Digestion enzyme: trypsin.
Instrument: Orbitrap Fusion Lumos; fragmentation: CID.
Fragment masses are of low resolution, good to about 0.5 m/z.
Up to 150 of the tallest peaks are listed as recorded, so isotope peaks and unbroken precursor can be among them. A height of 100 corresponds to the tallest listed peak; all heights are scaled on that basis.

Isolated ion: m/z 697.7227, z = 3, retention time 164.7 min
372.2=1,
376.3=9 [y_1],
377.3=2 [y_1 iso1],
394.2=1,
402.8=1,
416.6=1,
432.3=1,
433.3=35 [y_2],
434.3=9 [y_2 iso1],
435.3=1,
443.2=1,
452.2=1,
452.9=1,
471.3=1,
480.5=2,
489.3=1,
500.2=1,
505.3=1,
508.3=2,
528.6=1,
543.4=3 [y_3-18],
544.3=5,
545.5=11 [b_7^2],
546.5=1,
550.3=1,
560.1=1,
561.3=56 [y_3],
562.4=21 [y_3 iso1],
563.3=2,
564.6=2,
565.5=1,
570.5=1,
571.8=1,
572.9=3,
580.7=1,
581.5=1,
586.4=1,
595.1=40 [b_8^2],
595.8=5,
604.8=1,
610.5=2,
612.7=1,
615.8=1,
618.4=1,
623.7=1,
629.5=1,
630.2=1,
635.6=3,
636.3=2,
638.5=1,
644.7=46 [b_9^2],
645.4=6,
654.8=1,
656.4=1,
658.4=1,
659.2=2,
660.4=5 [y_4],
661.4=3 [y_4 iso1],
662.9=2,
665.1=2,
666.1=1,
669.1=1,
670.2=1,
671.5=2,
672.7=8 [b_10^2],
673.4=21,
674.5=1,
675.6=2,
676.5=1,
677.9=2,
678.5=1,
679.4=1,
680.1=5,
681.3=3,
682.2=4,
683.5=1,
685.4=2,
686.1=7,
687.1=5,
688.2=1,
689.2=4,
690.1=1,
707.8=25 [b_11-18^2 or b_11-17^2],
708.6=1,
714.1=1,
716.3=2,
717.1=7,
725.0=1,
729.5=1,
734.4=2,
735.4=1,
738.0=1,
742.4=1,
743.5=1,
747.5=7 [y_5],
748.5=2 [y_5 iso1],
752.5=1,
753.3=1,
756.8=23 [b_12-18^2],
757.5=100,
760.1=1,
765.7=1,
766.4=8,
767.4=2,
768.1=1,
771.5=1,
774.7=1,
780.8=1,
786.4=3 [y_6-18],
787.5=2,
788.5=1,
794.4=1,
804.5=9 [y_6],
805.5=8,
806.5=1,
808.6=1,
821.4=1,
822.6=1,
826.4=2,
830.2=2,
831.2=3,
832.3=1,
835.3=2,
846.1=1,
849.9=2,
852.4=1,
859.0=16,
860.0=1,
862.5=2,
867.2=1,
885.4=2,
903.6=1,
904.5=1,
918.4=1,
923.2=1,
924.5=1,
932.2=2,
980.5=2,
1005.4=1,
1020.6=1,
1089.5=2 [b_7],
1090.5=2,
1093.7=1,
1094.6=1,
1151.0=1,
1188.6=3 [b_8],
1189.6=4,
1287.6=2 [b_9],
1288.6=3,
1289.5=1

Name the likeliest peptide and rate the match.
1. (+229.16)-TLQQMEEVVGSVQGK(+229.16), probability 99%

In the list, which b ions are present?
b7, b8, b9 and b10.

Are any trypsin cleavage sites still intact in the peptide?
No missed cleavages.